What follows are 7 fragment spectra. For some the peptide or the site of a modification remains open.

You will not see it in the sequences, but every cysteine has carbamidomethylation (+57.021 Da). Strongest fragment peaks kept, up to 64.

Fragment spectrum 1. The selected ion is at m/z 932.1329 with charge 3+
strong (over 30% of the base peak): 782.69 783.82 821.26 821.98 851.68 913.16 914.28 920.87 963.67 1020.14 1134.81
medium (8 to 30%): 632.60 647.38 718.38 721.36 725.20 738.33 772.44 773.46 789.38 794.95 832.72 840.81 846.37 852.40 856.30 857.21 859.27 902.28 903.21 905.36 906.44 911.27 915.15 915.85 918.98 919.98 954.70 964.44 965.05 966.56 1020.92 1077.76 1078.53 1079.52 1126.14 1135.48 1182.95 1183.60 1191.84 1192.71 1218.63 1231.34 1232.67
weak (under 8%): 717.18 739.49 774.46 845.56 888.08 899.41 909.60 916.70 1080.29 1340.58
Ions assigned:
ion	m/z
y13++	632.60
y16++	725.20
b7-H2O+	738.33
y8+	772.44
y8+ 13C	773.46
y17++	782.69
y24+++	794.95
y25+++	832.72
y26+++	851.68
b8-NH3+	852.40
y18++	856.30
y9+	909.60
y19++	913.16
y20++	963.67
y10+	966.56
y21++	1020.14
y22++	1077.76
y11+	1079.52
y23++	1134.81
y24++	1191.84
Putative peptide: ELGLNNDITNM[Oxidation]N[Deamidated]GGAIALGHPLAASGTR
Estimated confidence: more likely than not, 80%
Next best: ELGLNNDITN[Deamidated]M[Oxidation]NGGAIALGHPLAASGTR, less likely, 5%

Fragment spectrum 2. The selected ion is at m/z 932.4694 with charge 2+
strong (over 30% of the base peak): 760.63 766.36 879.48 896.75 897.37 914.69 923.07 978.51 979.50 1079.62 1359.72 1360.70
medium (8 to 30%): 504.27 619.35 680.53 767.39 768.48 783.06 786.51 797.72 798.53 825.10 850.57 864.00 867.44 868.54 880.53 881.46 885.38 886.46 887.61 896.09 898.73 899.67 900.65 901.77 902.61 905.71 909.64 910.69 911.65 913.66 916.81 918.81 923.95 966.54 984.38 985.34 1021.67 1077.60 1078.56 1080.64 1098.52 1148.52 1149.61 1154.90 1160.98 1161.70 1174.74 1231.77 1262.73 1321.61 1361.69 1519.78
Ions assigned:
ion	m/z
y4+ or b4+	504.27
y5+	619.35
y12++	680.53
y13++	760.63
y6+	766.36
y6+ 13C	767.39
y14++	825.10
b8-H2O+	867.44
y7+	879.48
y7+ 13C	880.53
b8+	885.38
b8+ 13C	886.46
prec-H2O++	923.07
b9-H2O+	966.54
y8+	978.51
y8+ 13C	979.50
b9+	984.38
b9+ 13C	985.34
y9+	1077.60
y9+ 13C	1078.56
b10-H2O+	1079.62
b10-H2O+ 13C	1080.64
y10+	1148.52
y10+ 13C	1149.61
y11+	1262.73
y12+	1359.72
y12+ 13C	1360.70
y13+	1519.78
Putative peptide: LTECPNAVVLFDEVEK picked at isotope +1
Estimated confidence: almost certain, 99%
Molecular formula: C82H131N19O28S; Calculated monoisotopic mass: 1861.9132 Da; Cleavages seen: 10 of 15

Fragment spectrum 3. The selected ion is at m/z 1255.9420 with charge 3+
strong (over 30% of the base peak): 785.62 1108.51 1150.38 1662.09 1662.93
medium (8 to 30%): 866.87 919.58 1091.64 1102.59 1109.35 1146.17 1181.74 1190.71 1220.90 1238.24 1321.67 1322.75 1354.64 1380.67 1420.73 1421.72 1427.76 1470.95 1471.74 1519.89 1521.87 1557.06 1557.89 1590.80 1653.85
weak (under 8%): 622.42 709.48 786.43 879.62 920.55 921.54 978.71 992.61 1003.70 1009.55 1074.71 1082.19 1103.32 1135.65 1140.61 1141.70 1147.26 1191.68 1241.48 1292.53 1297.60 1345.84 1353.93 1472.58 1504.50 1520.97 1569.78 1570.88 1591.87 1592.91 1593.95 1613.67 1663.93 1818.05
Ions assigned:
ion	m/z
y15++	785.62
y16++	866.87
y18++	1003.70
y9+	1009.55
y30+++	1108.51
y31+++	1146.17
y21++ or y11+	1181.74
b23++	1292.53
y24++	1353.93
y26++	1470.95
y28++	1557.06
y15+	1569.78
y30++	1662.09
Putative peptide: ESLLPIATSFNTENIESWYPPGHGDVYQSIANSK picked at isotope +1
Estimated confidence: about even, 45%
Next best: ESLLPIATSFNTEN[Deamidated]IESWYPPGHGDVYQSIANSK, less likely, 25%; ESLLPIATSFN[Deamidated]TENIESWYPPGHGDVYQSIANSK, less likely, 20%

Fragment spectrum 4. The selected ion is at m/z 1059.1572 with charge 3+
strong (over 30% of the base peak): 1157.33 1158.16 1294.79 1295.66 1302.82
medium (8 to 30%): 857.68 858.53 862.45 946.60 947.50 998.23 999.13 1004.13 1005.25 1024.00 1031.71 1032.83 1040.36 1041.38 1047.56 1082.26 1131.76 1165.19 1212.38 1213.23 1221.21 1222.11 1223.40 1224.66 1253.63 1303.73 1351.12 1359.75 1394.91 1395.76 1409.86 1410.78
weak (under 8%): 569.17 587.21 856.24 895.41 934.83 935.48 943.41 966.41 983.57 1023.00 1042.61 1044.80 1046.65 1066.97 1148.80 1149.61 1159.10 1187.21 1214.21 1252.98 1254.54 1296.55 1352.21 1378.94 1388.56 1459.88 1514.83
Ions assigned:
ion	m/z
b5-H2O+	569.17
b5+	587.21
b7+	862.45
y17++	934.83
b9+	1046.65
y21++	1157.33
y22++	1221.21
y10+	1223.40
y23++	1294.79
y24++	1351.12
y25++	1394.91
b27++	1514.83
Putative peptide: CPESLFQPSFLGMESAGIHETTYNSIMK picked at isotope +1
Estimated confidence: highly likely, 85%
Molecular formula: C139H212N34O45S3; Calculated monoisotopic mass: 3173.4508 Da; Cleavages seen: 9 of 27

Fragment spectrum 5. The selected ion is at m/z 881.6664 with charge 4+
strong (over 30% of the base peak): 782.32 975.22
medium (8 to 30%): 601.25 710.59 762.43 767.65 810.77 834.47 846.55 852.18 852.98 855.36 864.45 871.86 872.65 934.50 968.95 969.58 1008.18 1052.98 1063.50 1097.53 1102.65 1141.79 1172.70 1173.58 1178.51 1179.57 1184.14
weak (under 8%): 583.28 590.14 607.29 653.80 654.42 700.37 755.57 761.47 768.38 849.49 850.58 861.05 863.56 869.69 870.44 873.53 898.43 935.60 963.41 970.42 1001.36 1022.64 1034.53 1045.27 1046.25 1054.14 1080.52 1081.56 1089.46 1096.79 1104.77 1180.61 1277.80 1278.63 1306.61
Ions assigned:
ion	m/z
b6-H2O+	583.28
b6+	601.25
y20+++	782.32
y7+	834.47
y22+++	852.18
b9+	898.43
y8+	963.41
b10+	969.58
b10+ 13C	970.42
y26+++	975.22
y27+++	1008.18
b20++	1022.64
y20++	1172.70
y22++	1277.80
Putative peptide: GTVEDVPSLAPLPGVQKEPEEEEEEDELNESK picked at isotope +1
Estimated confidence: highly likely, 85%
Molecular formula: C149H236N36O62; Calculated monoisotopic mass: 3521.6421 Da; Cleavages seen: 8 of 31

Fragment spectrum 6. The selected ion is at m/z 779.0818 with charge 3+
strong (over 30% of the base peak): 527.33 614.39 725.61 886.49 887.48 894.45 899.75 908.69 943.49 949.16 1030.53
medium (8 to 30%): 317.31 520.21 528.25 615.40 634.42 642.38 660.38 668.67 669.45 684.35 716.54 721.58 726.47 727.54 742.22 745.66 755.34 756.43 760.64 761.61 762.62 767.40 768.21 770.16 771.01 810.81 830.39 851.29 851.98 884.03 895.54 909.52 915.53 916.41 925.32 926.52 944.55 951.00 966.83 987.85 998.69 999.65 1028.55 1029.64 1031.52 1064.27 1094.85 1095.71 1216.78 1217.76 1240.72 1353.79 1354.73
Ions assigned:
ion	m/z
b4+	520.21
y6+ or b12-H2O++	634.42
b6+ or y14-H2O++	716.54
b14++	721.58
y14++	725.61
b7-H2O+	755.34
b7-H2O+ 13C	756.43
y16++	810.81
b8+	886.49
b8+ 13C	887.48
y8+	894.45
y8+ 13C	895.54
y18++	908.69
b20-H2O++	1029.64
Putative peptide: LWGYPVGILGNN[Deamidated]GVLFSESALK
Estimated confidence: more likely than not, 70%
Next best: LWGYPVGILGN[Deamidated]NGVLFSESALK, less likely, 10%

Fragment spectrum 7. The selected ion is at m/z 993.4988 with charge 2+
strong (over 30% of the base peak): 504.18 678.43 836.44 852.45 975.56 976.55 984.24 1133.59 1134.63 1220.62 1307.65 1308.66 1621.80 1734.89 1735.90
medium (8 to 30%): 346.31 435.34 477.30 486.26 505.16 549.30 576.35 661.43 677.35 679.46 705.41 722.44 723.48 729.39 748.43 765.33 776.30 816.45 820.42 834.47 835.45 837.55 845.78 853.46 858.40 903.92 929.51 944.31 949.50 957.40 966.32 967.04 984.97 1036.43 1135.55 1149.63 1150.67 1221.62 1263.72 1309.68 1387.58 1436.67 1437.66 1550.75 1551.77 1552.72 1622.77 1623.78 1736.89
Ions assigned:
ion	m/z
b3-H2O+	346.31
b4+	435.34
b5+	549.30
b6-NH3+	661.43
b6+	678.43
b6+ 13C	679.46
y7-NH3+	705.41
y7+	722.44
y7+ 13C	723.48
b7-NH3+	748.43
b7+	765.33
b8-H2O+	834.47
y8+	836.44
y8+ 13C	837.55
b8+	852.45
b8+ 13C	853.46
y9+ or b9+	949.50
prec-H2O++	984.24
y10+ or b10+	1036.43
y11+	1133.59
y11+ 13C	1134.63
b11+	1149.63
b11+ 13C	1150.67
y12+	1220.62
y12+ 13C	1221.62
b12+	1263.72
y13+	1307.65
y13+ 13C	1308.66
y14+	1436.67
y14+ 13C	1437.66
y15+	1550.75
b15+	1551.77
b15+ 13C	1552.72
y16+	1621.80
y16+ 13C	1622.77
y17+	1734.89
y17+ 13C	1735.90
Putative peptide: HLIANESSPSLNSNSSSIK picked at isotope +1
Estimated confidence: almost certain, 98%
Molecular formula: C82H137N25O32; Calculated monoisotopic mass: 1983.9861 Da; Cleavages seen: 10 of 18

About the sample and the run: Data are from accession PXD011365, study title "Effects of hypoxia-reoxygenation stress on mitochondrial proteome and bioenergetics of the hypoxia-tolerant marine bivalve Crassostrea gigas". Taxonomy: Magallana gigas. The protease used was trypsin. The fragment scans are low resolution (about ±0.5 m/z).